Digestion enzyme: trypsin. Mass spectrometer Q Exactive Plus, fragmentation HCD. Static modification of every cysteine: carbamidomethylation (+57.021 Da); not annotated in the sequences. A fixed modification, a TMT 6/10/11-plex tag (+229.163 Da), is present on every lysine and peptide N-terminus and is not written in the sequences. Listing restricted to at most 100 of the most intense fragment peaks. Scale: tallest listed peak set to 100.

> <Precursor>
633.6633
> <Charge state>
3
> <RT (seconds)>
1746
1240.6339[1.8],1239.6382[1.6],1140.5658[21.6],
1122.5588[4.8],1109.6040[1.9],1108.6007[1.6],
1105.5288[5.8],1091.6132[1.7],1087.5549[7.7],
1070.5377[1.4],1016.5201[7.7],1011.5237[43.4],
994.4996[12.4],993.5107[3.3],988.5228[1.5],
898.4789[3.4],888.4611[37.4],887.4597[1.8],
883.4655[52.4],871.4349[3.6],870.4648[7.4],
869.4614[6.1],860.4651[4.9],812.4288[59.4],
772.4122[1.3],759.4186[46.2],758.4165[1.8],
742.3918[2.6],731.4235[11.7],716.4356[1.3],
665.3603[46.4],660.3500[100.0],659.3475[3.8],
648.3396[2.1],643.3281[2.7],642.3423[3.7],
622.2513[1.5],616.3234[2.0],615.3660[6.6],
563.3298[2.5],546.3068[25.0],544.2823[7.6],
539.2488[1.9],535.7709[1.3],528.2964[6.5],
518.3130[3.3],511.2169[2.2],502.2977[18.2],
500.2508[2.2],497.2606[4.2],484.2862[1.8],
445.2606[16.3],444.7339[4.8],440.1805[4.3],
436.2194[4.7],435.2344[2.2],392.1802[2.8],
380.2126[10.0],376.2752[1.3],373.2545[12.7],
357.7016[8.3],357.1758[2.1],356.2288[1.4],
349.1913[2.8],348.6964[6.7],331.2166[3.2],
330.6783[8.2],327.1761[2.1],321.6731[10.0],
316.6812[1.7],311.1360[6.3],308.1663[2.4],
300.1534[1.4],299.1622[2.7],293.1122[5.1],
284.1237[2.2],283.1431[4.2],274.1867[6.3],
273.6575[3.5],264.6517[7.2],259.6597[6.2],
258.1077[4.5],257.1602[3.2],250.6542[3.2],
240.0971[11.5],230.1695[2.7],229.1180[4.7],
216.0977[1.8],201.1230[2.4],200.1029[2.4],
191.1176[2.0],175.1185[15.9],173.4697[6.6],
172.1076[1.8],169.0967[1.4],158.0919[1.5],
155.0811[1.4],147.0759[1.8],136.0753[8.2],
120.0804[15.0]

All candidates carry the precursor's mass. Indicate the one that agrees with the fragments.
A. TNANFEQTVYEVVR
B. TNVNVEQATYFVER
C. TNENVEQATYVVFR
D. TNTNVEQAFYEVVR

Candidate D. Matched b and y ions: 8 for A, 3 for B, 3 for C and 18 for D.

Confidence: secure
Ions assigned: 175.1185 y1 +R, 274.1867 y2 +V, 373.2545 y3 +V, 502.2977 y4 +E, 665.3603 y5 +Y, 812.4288 y6 +F, 883.4655 y7 +A, 1011.5237 y8 +Q, 1140.5658 y9 +E, 1239.6382 y10 +V, 331.2166 b1 +T, 445.2606 b2 +N, 546.3068 b3 +T, 660.3500 b4 +N, 759.4186 b5 +V, 888.4611 b6 +E, 1016.5201 b7 +Q, 1087.5549 b8 +A, 158.0919 y1-NH3, 257.1602 y2-NH3, 356.2288 y3-NH3, 484.2862 y4-H2O, 648.3396 y5-NH3, 993.5107 y8-H2O, 994.4996 y8-NH3, 497.2606 y8-H2O++, 1122.5588 y9-H2O, 528.2964 b3-H2O, 642.3423 b4-H2O, 643.3281 b4-NH3, 742.3918 b5-NH3, 871.4349 b6-NH3, 1070.5377 b8-NH3, 518.3130 a3, 731.4235 a5, 860.4651 a6, 988.5228 a7, 172.1076 int. QA-CO, 200.1029 int. QA, 201.1230 int. VE-CO, 216.0977 int. NT, 229.1180 int. VE, 240.0971 int. EQ-H2O, 258.1077 int. EQ, 283.1431 int. FY-CO, 293.1122 int. YE, 311.1360 int. FY, 357.1758 int. VEQ, 392.1802 int. YEV, 440.1805 int. FYE, 511.2169 int. AFYE, 539.2488 int. FYEV, 120.0804 imm(F), 136.0753 imm(Y), 230.1695 cleaved tag, 1240.6339 y10 isotope